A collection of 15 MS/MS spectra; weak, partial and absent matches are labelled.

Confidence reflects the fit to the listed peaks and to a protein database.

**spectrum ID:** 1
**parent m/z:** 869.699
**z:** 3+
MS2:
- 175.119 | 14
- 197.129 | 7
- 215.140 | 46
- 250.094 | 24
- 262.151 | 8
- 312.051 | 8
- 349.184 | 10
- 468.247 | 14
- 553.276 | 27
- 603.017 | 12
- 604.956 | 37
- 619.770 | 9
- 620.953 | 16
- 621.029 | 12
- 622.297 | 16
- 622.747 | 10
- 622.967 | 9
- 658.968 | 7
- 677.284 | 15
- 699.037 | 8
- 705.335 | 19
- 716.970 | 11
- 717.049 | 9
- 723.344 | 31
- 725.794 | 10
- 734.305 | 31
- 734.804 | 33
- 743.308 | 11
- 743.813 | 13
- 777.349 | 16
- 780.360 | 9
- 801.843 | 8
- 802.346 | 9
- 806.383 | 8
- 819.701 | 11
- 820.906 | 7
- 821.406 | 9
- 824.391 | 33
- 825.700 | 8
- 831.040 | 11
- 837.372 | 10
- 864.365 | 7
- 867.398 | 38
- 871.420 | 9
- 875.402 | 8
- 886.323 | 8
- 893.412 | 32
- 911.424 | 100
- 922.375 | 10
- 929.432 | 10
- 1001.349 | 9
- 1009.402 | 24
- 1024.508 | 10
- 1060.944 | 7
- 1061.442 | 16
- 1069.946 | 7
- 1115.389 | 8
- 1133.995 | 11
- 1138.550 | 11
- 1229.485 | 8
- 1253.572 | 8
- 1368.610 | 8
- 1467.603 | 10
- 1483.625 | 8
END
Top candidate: EIKDSTSQHDDDNISTTS(+79.97)GFSSR
How sure: high, 95%
Not ruled out: nothing close
Molecular formula: C101H160N31O48P | Monoisotopic mass: 2606.0770 Da | Cleavages seen: 7 of 22 | Stretches of unproven order: E1-N13, T16-S18, G19-F20
Interpreted peaks: y9-98 = 911.42; a2 = 215.14; b13-17^2 = 734.80; y8-98 = 824.39; y7-98 = 723.34; b13-18^2 = 734.31; y5 = 553.28; y9 = 1009.40; y6-98 = 622.30; b12-18^2 = 677.28; y1 = 175.12; b4-18 = 468.25; b13^2 M+1 = 743.81; b13^2 = 743.31; y21-98^2 = 1134.00; y11-98 = 1138.55; y3 = 349.18; y10-98 = 1024.51; b13-18 = 1467.60; y8 = 922.38; b8-18 = 871.42; b11-18^2 = 619.77; y14-98 = 1483.63; y12-98 = 1253.57; y2 = 262.15; y13-98 = 1368.61; y20-98^2 = 1069.95

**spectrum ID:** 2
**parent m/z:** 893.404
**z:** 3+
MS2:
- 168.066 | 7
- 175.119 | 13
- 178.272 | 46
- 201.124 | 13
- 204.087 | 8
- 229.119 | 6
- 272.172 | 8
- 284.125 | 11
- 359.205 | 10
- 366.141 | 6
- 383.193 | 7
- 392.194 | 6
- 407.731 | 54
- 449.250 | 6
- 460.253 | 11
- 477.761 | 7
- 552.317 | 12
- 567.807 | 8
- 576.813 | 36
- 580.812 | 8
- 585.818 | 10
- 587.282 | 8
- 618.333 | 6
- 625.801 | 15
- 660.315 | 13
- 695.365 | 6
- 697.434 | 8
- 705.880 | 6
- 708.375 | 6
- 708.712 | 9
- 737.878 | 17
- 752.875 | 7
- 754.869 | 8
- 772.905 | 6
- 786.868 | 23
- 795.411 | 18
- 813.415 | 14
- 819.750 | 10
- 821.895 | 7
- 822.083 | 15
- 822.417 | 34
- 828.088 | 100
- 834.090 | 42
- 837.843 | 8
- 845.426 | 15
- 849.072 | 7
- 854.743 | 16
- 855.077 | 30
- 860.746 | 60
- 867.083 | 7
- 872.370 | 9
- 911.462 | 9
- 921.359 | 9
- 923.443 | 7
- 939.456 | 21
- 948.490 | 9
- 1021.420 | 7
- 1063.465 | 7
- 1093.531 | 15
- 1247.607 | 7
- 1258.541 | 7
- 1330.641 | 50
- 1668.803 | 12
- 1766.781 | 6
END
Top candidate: no reliable match

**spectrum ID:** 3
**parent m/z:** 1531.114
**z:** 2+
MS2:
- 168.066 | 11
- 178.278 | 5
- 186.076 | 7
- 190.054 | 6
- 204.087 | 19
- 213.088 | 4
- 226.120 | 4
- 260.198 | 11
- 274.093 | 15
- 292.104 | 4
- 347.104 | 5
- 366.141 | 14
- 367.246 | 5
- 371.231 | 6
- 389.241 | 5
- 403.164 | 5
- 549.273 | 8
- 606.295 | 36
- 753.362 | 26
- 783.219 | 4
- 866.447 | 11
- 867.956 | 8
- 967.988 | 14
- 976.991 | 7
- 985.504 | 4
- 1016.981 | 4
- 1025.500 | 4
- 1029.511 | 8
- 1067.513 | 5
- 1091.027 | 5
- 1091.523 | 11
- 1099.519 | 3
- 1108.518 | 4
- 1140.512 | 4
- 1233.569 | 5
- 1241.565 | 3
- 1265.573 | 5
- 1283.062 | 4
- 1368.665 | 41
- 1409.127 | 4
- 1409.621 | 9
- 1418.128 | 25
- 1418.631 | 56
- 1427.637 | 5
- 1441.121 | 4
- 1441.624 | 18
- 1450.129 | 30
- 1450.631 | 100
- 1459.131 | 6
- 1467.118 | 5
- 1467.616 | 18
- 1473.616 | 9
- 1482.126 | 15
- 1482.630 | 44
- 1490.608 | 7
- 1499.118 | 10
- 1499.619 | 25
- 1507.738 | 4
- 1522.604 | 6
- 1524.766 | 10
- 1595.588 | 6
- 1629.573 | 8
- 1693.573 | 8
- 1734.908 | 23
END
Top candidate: (+42.01)-M(+15.99)EDSM(+15.99)DMDMS(+79.97)PLRPQNYLFGC(+57.02)ELK
How sure: very high, 98%
Not ruled out: nothing close
Molecular formula: C124H194N31O47PS5 | Monoisotopic mass: 3060.2085 Da | Cleavages seen: 13 of 23 | Stretches of unproven order: E2-D6, M7-D8, M9-S10, P11-L12, P14-N16, L23-K24
Interpreted peaks: parent-98^2 M+1 = 1482.63; y11 = 1368.67; y5 = 606.30; y6 = 753.36; parent-64^2 M+1 = 1499.62; y14 = 1734.91; parent-98^2 = 1482.13; y16-98^2 = 967.99; y2 = 260.20; y7 = 866.45; y18-98^2 M+1 = 1091.52; parent-64^2 = 1499.12; y12 = 1524.77; y4 = 549.27; y14^2 = 867.96; b13 = 1693.57; b13-64 = 1629.57; y8 = 1029.51; y3-18 = 371.23; b1 = 190.05; parent-17^2 = 1522.60; b13-98 = 1595.59; internal GC(+57.02)E = 347.10; y18-98^2 = 1091.03; y21-98^2 = 1265.57; y3 = 389.24; internal C(+57.02)EL = 403.16; internal PLR = 367.25; b6 = 783.22; y12-17 = 1507.74; y16^2 = 1016.98; y17-98^2 = 1025.50

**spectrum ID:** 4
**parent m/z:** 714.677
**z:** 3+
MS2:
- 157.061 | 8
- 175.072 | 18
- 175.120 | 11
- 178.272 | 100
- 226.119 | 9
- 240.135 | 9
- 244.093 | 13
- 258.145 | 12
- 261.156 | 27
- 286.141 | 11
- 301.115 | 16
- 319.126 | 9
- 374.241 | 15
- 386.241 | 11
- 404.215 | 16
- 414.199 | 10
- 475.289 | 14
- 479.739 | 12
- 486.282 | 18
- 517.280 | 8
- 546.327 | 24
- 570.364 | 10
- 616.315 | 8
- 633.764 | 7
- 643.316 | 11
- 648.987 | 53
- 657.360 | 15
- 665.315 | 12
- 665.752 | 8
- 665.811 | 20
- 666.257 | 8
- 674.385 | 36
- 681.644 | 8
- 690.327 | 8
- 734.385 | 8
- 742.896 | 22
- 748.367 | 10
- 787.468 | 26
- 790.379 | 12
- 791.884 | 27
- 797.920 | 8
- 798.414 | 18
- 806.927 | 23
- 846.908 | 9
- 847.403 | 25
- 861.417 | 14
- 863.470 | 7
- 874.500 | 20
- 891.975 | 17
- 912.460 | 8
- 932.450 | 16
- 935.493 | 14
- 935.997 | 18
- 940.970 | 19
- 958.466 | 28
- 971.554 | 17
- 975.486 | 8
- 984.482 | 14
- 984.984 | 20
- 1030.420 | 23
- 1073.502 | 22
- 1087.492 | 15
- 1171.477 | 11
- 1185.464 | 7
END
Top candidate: SSSGLQSS(+79.97)RSNPSIQATLNK
How sure: low, 55%
Not ruled out: SSSGLQSSRS(+79.97)NPSIQATLNK (very low, 25%); SSSGLQS(+79.97)SRSNPSIQATLNK (very low, 15%)
Same sequence; the site is what is uncertain.
Interpreted peaks for the leading candidate: y6 = 674.39; y14^2 = 791.88; y2 = 261.16; y7 = 787.47; y15-17^2 = 847.40; y5 = 546.33; y15-98^2 = 806.93; y14-98^2 = 742.90; b11-98 = 1073.50; y8 = 874.50; y18^2 M+1 = 984.98; y17^2 = 940.97; y18-98^2 M+1 = 936.00; b2 = 175.07; y9^2 = 486.28; y9 = 971.55; y17-98^2 = 891.98; b4-18 = 301.12; y6-17 = 657.36; y3 = 374.24; y4 = 475.29; y18^2 = 984.48; y18-98^2 = 935.49; b3-18 = 244.09; internal SGL = 258.15; b11 = 1171.48; y13^2 = 748.37; b5-18 = 414.20; y15-18^2 = 846.91; internal SGL-18 = 240.14; b4 = 319.13; y16^2 = 912.46; b2-18 = 157.06; y18-18^2 = 975.49; y16-98^2 = 863.47

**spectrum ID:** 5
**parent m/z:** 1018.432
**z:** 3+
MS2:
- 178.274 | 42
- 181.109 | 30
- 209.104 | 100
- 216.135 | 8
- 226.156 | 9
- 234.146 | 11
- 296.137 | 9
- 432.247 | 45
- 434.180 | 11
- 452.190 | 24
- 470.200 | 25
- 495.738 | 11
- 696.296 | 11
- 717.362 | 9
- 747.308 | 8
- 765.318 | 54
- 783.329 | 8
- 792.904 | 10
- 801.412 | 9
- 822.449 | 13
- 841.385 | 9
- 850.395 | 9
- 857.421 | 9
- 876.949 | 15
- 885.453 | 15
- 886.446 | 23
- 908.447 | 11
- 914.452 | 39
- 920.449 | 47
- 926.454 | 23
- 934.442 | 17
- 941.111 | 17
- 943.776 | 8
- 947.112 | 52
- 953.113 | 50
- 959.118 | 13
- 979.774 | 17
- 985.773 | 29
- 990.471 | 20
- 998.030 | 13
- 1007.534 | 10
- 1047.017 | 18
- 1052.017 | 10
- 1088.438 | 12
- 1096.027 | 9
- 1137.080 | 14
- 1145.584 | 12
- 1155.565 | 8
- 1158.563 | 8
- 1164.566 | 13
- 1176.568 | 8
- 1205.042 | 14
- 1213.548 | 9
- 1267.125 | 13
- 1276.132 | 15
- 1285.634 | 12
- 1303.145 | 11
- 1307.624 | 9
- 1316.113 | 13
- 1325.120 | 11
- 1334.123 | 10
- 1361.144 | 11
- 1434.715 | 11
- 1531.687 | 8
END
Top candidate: no peptide assigned

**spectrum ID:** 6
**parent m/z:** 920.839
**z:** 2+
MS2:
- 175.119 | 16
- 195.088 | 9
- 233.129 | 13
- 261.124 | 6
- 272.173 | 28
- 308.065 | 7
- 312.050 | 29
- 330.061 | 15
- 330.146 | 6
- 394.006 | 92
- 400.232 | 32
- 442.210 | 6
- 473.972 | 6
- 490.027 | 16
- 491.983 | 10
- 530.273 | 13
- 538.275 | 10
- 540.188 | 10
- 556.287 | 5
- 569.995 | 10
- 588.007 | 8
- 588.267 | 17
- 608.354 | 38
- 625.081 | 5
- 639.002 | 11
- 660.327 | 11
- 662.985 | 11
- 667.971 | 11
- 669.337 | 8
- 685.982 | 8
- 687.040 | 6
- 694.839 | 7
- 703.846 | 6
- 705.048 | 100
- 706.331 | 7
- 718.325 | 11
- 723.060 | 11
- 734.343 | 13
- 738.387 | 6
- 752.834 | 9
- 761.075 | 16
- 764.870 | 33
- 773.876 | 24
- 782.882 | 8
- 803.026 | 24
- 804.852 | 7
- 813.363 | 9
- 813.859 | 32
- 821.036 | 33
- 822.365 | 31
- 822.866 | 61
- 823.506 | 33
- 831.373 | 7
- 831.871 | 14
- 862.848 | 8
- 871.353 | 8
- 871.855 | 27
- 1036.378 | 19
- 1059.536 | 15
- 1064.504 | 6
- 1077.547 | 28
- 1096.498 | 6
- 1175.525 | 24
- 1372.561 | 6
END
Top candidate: none found

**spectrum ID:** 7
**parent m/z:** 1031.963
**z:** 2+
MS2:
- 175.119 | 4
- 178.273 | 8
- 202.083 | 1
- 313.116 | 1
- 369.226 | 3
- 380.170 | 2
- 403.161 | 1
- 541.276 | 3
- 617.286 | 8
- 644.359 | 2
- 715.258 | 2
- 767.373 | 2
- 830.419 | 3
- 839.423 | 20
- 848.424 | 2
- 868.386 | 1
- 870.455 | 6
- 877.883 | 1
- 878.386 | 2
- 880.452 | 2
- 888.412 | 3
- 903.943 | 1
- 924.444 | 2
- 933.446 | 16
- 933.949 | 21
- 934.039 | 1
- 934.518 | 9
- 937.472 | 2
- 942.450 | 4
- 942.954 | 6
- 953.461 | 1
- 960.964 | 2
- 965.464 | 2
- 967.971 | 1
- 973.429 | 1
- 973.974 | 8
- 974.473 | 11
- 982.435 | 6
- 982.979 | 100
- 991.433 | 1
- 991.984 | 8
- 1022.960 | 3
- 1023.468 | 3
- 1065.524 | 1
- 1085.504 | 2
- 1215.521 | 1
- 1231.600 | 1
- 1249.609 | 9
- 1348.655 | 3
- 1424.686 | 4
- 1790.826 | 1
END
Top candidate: no peptide assigned

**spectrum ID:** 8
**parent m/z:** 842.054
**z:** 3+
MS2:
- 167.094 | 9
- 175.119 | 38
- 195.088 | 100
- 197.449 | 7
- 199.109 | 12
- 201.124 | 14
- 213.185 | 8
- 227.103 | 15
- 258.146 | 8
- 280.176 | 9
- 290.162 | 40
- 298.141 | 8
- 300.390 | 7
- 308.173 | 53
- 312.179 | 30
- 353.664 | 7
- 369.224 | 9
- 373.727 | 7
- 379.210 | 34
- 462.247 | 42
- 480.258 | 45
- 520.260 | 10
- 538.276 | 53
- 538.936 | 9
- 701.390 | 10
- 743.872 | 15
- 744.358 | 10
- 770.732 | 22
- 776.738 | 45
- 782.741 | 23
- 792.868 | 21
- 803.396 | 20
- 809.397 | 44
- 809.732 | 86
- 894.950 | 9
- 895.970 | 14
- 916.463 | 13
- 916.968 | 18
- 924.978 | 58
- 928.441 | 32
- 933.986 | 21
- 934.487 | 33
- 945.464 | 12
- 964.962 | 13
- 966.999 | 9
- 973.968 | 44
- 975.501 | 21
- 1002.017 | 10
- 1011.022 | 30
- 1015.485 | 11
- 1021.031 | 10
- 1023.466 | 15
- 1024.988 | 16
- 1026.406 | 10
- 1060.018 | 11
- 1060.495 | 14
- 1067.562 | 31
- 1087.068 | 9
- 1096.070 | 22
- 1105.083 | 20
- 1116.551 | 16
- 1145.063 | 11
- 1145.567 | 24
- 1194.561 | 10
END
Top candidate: HGLATPPLS(+79.97)STLRSPSHS(+79.97)PEHR
How sure: very low, 35%
Not ruled out: HGLATPPLSSTLRS(+79.97)PSHS(+79.97)PEHR (very low, 30%); HGLATPPLSS(+79.97)TLRSPSHS(+79.97)PEHR (very low, 20%)
Same sequence; the site is what is uncertain.
Interpreted peaks for the leading candidate: b2 = 195.09; parent-98^3 M+1 = 809.73; b3 = 308.17; y4 = 538.28; b5 = 480.26; y17-98^2 = 973.97; parent-98^3 = 809.40; b5-18 = 462.25; b3-18 = 290.16; y1 = 175.12; b4 = 379.21; y8-98 = 928.44; y2 = 312.18; y21-98^2 M+1 = 1145.57; y20-98^2 = 1116.55; b10-18 = 1023.47; internal PE = 227.10; internal TP = 199.11; y19-98^2 = 1060.02; y21-98^2 = 1145.06; y6-98 = 744.36; y4-18 = 520.26; a3 = 280.18; a2 = 167.09

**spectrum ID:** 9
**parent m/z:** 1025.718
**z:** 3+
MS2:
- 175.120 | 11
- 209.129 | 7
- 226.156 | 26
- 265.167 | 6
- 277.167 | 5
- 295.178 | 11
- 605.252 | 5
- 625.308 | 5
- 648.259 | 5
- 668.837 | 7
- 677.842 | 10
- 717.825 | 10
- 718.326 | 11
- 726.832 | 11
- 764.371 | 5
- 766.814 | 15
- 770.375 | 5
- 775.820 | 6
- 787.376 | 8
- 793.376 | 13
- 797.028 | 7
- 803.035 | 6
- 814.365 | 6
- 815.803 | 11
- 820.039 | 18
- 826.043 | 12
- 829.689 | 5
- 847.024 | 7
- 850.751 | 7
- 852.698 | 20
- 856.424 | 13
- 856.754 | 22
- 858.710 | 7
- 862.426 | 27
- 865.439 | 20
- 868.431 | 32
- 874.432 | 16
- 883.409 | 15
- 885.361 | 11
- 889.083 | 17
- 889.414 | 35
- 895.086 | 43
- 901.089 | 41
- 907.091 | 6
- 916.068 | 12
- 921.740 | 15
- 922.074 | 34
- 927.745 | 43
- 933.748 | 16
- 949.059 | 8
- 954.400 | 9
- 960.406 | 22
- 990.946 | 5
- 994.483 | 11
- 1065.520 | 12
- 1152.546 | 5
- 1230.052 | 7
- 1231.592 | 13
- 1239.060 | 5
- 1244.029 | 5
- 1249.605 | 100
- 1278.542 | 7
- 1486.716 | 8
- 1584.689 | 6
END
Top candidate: unknown

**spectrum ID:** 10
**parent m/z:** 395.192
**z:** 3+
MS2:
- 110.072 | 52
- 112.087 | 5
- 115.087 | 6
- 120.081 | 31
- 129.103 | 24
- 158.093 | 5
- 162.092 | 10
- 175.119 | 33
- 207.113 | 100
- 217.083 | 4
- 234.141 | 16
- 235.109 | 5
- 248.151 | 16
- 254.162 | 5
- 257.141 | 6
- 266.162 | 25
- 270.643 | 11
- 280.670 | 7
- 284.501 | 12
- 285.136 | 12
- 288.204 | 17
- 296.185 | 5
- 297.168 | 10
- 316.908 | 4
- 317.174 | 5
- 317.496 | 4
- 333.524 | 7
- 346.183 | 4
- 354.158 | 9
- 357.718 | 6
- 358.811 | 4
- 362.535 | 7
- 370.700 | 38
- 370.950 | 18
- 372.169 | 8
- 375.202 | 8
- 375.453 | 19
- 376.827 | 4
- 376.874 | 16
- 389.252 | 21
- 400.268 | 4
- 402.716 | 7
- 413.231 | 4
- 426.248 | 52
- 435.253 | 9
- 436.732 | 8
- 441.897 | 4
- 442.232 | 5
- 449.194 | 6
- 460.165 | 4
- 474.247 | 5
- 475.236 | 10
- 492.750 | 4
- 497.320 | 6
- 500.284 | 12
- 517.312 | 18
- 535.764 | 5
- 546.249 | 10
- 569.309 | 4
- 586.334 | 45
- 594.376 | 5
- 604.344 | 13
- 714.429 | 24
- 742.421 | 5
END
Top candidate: SFHKS(+79.97)QTLR
How sure: very high, 98%
Not ruled out: nothing close
Molecular formula: C48H79N16O17P | Monoisotopic mass: 1182.5547 Da | Cleavages seen: 6 of 8 | Stretches of unproven order: S1-F2, K4-S5
Interpreted peaks: a2 = 207.11; H immonium = 110.07; y7-98^2 = 426.25; y5-98 = 586.33; y1 = 175.12; F immonium = 120.08; internal HK = 266.16; y6-98 = 714.43; y3 = 389.25; y4 = 517.31; y2 = 288.20; y4-17 = 500.28; internal FH = 285.14; y7^2 = 475.24; b3-18 = 354.16; b3 = 372.17; parent-98^3 = 362.54; y6-98^2 = 357.72; internal FH-28 = 257.14; y1-17 = 158.09; b2 = 235.11; R-17 immonium = 112.09; internal FHK = 413.23

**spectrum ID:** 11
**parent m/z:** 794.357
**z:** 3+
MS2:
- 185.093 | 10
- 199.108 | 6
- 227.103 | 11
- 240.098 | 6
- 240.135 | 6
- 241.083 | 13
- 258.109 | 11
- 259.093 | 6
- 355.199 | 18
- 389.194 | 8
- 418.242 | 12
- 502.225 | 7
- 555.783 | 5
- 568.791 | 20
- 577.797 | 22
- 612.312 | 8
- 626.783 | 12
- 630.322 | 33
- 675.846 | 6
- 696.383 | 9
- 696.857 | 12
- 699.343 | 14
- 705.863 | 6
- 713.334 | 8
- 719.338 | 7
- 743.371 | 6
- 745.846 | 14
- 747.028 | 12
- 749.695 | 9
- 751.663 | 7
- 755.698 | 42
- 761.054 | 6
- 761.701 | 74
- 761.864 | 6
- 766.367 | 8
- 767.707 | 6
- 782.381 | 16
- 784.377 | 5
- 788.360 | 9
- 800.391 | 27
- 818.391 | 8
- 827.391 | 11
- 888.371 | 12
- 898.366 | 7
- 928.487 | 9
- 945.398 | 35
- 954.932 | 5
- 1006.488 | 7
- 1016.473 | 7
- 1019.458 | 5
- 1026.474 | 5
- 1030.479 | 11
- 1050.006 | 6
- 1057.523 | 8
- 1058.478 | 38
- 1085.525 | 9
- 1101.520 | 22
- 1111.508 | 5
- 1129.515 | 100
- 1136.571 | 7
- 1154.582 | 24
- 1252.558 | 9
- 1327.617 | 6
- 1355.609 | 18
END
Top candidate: (+42.01)-AASDTERDGLAPEKTS(+79.97)PDRDK
How sure: very high, 98%
Not ruled out: nothing close
Molecular formula: C93H154N29O42P | Monoisotopic mass: 2380.0544 Da | Cleavages seen: 9 of 20 | Stretches of unproven order: A1-A2, S3-D8, P12-E13, T15-S16, P17-D18, R19-K21
Interpreted peaks: b11 = 1129.52; parent-98^3 = 761.70; b10 = 1058.48; b9 = 945.40; y5 = 630.32; y7-98 = 800.39; y10-98 = 1154.58; a11 = 1101.52; y10-98^2 = 577.80; b13 = 1355.61; internal PEK = 355.20; y6-98 = 699.34; b8 = 888.37; y3 = 418.24; y10^2 = 626.78; internal PE = 227.10; a10 = 1030.48; b16-98^2 = 827.39; b2 = 185.09; parent-18^3 = 788.36; y10 = 1252.56; y8-98 = 928.49; y20-98^2 = 1085.53; y5-18 = 612.31; y9-98 = 1057.52; y18-98^2 = 1006.49; y7 = 898.37; internal DTER = 502.23; y19-98^2 = 1050.01; internal PE-28 = 199.11; a13 = 1327.62; b11-18 = 1111.51

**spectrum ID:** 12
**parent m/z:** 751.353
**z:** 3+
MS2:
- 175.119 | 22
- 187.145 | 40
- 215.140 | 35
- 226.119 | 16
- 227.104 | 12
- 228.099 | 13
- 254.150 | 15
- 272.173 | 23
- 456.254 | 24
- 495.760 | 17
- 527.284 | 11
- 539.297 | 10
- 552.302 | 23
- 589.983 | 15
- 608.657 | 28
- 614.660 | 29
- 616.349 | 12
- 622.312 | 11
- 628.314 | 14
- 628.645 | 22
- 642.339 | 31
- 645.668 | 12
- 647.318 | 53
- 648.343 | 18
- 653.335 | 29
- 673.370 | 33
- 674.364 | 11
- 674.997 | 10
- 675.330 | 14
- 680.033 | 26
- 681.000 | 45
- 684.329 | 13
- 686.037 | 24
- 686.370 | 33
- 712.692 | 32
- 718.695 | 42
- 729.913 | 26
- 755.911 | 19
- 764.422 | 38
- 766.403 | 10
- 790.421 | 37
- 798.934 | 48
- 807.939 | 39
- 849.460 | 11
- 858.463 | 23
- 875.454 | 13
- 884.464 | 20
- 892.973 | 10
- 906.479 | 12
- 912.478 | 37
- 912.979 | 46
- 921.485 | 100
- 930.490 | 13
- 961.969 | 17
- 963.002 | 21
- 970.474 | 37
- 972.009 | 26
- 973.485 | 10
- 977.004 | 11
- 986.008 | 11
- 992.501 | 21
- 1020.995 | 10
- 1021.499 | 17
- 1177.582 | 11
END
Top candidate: LTGS(+79.97)TSS(+79.97)LNKLSVQSSGNRR
How sure: high, 85%
Not ruled out: nothing close
Molecular formula: C84H152N30O38P2 | Monoisotopic mass: 2251.0359 Da | Cleavages seen: 7 of 19 | Stretches of unproven order: L1-T2, G3-S7, S12-R19
Interpreted peaks: parent-98^3 = 718.70; a2 = 187.15; y15-98^2 = 807.94; y14-98^2 = 764.42; y18-98^2 = 970.47; b2 = 215.14; y12^2 = 673.37; y13^2 = 729.91; y16-98^2 = 858.46; y10^2 = 552.30; y1 = 175.12; y19-98^2 M+1 = 1021.50; y9^2 = 495.76; b3-18 = 254.15; y11^2 = 616.35; y19-98^2 = 1021.00; y9-17 = 973.49

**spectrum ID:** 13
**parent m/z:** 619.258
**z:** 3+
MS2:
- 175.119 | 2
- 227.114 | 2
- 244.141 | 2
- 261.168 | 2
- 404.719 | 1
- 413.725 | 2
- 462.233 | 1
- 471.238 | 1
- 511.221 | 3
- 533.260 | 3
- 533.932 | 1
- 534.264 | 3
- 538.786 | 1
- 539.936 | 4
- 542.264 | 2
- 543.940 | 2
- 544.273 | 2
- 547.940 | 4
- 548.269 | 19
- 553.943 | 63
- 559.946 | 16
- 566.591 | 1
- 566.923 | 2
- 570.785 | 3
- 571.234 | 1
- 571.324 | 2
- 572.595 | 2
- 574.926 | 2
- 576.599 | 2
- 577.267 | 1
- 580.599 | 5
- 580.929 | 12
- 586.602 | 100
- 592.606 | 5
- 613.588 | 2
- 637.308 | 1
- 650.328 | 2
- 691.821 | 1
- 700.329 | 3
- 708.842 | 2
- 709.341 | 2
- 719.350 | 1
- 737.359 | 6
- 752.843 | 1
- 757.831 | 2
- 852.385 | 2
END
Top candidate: unassigned

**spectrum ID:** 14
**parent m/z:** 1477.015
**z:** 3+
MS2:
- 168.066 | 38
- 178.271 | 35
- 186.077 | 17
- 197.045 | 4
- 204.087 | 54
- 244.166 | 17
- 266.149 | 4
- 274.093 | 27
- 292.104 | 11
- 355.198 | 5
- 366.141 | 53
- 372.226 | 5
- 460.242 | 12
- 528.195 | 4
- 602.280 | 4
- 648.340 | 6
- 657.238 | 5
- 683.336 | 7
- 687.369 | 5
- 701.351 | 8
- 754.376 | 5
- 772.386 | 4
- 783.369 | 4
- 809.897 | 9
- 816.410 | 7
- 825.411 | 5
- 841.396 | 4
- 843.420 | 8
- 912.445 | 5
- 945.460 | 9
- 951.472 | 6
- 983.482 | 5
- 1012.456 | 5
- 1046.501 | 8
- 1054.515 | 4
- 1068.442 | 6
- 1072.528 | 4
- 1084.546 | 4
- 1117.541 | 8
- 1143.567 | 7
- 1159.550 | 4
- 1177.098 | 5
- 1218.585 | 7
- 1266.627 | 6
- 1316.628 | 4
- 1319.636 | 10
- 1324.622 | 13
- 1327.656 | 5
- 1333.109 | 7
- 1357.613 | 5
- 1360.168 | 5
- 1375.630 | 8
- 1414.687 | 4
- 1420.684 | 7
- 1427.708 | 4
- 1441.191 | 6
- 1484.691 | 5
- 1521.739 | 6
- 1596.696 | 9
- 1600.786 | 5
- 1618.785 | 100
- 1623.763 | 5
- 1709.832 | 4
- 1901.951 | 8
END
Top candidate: none found

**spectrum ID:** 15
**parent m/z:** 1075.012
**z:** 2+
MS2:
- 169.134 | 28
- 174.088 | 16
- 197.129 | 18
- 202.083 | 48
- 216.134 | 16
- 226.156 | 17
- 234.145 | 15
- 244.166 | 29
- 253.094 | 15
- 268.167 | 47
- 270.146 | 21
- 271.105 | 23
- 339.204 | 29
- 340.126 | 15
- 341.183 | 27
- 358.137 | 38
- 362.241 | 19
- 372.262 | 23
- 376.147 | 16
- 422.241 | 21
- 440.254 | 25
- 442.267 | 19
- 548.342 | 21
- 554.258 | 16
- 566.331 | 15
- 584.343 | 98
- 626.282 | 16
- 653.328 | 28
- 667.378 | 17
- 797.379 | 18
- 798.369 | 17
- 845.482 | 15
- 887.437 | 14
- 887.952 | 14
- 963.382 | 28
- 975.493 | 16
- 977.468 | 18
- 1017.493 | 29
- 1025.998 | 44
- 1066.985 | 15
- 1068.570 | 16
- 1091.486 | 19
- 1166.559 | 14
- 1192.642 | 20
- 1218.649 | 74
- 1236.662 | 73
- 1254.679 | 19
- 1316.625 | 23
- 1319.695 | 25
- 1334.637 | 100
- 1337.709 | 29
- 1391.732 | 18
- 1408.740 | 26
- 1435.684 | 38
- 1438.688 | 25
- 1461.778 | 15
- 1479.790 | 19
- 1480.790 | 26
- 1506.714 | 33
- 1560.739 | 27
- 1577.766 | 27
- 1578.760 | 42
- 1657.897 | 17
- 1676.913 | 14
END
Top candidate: NSSSPVAATPASVNTT(+79.97)PDKPK
How sure: high, 95%
Not ruled out: nothing close
Molecular formula: C87H146N25O36P | Monoisotopic mass: 2148.0100 Da | Cleavages seen: 10 of 20 | Stretches of unproven order: N1-S2, P5-V6, P10-A11, S12-T16, P17-D18, P20-K21
Interpreted peaks: y12 = 1334.64; y5 = 584.34; y12-98 = 1236.66; b2 = 202.08; internal PVA = 268.17; y15 M+1 = 1578.76; b4-18 = 358.14; y13 = 1435.68; y14 = 1506.71; y13-98 = 1337.71; y2 = 244.17; internal PVAA = 339.20; internal PV-28 = 169.13; internal PDK = 341.18; y15 = 1577.77; y15-17 = 1560.74; y14-98 = 1408.74; y15-98 M+1 = 1480.79; internal PVAAT = 440.25; y12-18 = 1316.63; y3 = 372.26; b3-18 = 271.11; internal ATP = 270.15; y15-98 = 1479.79; b9-18 = 797.38; internal PV = 197.13; y2-18 = 226.16; b9-17 = 798.37; y6-98 = 667.38; a2 = 174.09; b6-18 = 554.26; b4 = 376.15; y10-98 = 1068.57; b7-17 = 626.28; y5-18 = 566.33; y17^2 = 887.44; y10 = 1166.56; y17^2 M+1 = 887.95

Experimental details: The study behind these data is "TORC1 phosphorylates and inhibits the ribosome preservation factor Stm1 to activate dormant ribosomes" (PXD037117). The study covers Saccharomyces cerevisiae and Homo sapiens. Data acquired on Orbitrap Fusion Lumos.